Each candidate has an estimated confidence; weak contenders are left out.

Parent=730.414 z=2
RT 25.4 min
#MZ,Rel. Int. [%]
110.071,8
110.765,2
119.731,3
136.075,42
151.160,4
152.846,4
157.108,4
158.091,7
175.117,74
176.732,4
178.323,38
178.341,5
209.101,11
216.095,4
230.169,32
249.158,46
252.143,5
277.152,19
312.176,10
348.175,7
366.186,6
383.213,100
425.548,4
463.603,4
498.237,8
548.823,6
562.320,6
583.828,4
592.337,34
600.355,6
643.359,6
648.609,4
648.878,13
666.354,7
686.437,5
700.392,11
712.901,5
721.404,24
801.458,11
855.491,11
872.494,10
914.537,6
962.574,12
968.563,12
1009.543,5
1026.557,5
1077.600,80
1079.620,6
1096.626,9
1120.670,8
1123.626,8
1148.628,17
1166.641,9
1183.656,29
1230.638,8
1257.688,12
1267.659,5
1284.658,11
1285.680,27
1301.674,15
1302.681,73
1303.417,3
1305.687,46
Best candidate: YLSQLK[+229.1629]DAHR (high)
Chemical formula: C62[13C]4H107N18[15N]O18 | Bond coverage: 9 of 9 | Protein: Coatomer subunit epsilon (COPE, O14579) | Species: Homo sapiens | Measured neutral mass: 1458.813 Da | Order taken from the database: none
Matched peaks: 110.07 = imm(H); 136.08 = imm(Y); 157.11 = y(1)-18; 158.09 = y(1)-17; 175.12 = y(1); 209.10 = int AH; 216.10 = int SQ; 230.17 = cleaved tag; 249.16 = a(2); 277.15 = b(2); 312.18 = y(2); 366.19 = y(3)-17; 383.21 = y(3); 498.24 = y(4); 548.82 = y(7)^2; 583.83 = y(8)-17^2; 592.34 = y(8)^2; 643.36 = b(9)^2; 648.88 = y(9)^2; 686.44 = int SQLK[+229.1629]; 721.40 = prec-18^2; 855.49 = y(5); 962.57 = b(6); 968.56 = y(6); 1077.60 = b(7); 1079.62 = y(7)-17; 1096.63 = y(7); 1148.63 = b(8); 1166.64 = y(8)-17; 1183.66 = y(8); 1285.68 = b(9)

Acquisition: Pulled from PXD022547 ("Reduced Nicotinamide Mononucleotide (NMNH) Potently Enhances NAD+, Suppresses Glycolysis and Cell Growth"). Organism(s): Homo sapiens. Sample details: material: cultured cells. Digestion of the proteins employed trypsin. The spectra come from Orbitrap Fusion Lumos, and fragmentation was by HCD.